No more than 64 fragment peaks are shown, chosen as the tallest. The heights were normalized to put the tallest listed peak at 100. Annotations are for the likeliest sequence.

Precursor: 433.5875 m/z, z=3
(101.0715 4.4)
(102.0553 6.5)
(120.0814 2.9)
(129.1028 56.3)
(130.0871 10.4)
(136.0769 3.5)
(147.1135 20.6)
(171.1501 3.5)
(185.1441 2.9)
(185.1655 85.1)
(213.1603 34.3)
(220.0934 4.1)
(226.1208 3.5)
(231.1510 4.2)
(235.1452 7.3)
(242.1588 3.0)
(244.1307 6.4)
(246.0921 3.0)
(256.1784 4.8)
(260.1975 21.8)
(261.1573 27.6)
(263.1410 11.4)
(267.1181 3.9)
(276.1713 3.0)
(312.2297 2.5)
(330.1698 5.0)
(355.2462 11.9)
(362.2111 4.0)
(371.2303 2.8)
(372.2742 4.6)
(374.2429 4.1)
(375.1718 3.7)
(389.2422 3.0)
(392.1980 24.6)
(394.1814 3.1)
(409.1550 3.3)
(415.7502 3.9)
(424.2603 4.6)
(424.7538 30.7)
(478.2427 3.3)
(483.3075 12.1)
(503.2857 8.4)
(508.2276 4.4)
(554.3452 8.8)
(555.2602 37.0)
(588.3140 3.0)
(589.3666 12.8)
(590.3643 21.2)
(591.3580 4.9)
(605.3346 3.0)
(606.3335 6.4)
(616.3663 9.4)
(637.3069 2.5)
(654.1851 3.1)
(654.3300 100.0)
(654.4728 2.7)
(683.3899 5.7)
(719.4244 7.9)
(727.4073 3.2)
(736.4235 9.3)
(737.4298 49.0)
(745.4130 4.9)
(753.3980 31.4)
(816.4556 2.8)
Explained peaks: {"Q immonium": 101.0715, "E immonium": 102.0553, "b(2)-NH3 2+": 120.0814, "y(1)-H2O": 129.1028, "y(1)-NH3": 130.0871, "y(1)": 147.1135, "b(4) 2+": 242.1588, "b(2)": 256.1784, "y(2)": 260.1975, "b(3)": 355.2462, "y(3)": 374.2429, "b(4)": 483.3075, "y(4)": 503.2857, "b(5)": 554.3452, "y(5)": 616.3663, "b(6)": 683.3899, "y(6)-H2O": 727.4073, "y(6)": 745.4130, "y(7)": 816.4556}
Proposed peptide: RVVQAEIENLK
Match confidence: 99%
Mods: none
Chemical formula: C56H99N17O18
Intensity explained: 25%
Backbone bonds with an ion: 9 of 10
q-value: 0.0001
Residues the ladder does not order: R1-V2

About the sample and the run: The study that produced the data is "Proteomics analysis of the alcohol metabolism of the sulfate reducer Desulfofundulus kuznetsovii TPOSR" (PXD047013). Species of origin: Desulfofundulus sp. TPOSR. Conditions of this sample: strain: TPOSR (DSM 110707); genome: GCF_011393055.1; material: cells; treatment: lactate (20 mM) as electron donor; time: mid-exponential phase. Digestion protease: trypsin. Instrument: Orbitrap Exploris 480, HCD.